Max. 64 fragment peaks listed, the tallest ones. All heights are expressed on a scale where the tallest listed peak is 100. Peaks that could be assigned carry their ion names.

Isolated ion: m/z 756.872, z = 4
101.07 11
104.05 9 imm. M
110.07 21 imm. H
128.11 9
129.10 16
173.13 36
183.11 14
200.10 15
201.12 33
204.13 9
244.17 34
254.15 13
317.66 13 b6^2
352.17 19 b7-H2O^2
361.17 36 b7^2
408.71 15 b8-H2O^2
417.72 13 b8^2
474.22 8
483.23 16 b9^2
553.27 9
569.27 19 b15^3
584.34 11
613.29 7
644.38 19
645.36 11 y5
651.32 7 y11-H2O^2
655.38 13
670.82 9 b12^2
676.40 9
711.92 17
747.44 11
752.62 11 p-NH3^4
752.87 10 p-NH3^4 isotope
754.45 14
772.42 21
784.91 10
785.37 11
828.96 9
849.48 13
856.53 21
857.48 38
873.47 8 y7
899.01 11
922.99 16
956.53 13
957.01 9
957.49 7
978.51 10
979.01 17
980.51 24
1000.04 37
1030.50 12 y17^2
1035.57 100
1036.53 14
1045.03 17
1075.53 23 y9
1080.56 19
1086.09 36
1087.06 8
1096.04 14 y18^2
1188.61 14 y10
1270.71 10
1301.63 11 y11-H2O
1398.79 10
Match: REPGGHSIMFLDIDHMISDEVLDEIR, probability 0.90
Mods: none
Elemental formula: C130H206N36O43S2
Intensity explained: 27%
Bond coverage: 10 of 25
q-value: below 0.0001
Source protein: D-3-phosphoglycerate dehydrogenase (serA, Q6LWW6)
Organism: Methanococcus maripaludis
Precursor neutral mass: 3023.459 Da
Apparently also in the isolation window: VTASDVEAVKDADIVITWLPK/3 at m/z 757.42, with 201.12 b2, 244.17 y2, 474.22 b5, 644.38 y5, 856.53 y7, 1270.71 y11, 1398.79 y12

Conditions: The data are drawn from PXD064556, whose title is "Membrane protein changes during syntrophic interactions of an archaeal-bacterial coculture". The study's record names Nitratidesulfovibrio vulgaris str. Hildenborough and Methanococcus maripaludis S2. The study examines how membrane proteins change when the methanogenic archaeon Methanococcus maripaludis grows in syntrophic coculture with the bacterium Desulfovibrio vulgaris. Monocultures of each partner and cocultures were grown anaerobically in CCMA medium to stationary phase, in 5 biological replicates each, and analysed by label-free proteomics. Sample details: treatment: monoculture; material: whole cells; medium: CCMA medium, anaerobic, 37 °C; time: stationary phase. Proteins were subjected to digestion with trypsin. Spectra were acquired by HCD fragmentation; the instrument was Orbitrap Exploris 480.